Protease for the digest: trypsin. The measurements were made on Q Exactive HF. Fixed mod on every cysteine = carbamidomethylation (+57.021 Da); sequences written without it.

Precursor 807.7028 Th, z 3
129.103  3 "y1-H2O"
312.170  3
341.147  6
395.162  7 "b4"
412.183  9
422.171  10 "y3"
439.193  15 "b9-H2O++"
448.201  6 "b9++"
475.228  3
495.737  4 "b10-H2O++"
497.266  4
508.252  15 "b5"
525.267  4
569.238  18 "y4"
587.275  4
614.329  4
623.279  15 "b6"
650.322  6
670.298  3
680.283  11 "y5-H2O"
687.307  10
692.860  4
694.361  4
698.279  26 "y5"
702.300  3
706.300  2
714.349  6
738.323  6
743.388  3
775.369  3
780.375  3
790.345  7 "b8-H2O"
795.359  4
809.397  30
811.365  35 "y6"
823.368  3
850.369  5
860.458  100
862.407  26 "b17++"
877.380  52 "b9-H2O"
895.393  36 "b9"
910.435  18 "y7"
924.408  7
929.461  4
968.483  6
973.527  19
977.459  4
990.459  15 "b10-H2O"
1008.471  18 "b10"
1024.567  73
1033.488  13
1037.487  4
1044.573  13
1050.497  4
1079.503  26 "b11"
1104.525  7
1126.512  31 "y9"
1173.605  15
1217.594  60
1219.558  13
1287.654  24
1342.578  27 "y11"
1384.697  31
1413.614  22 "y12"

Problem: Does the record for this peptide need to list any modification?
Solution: Negative.

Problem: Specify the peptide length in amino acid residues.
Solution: The peptide is 22 residues long.

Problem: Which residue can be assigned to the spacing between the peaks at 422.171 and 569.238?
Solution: They sit 147.067 apart, and that matches phenylalanine (F) (residue mass 147.068).

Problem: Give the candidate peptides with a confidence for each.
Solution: {"HADALDGQSLASETDVIEFCDK": "99%"}
Looks chimeric with: MVPNEALPLTECLK/2 at m/z 807.92, with y5 650.322, y7 860.458, y9 1044.573, y11 1287.654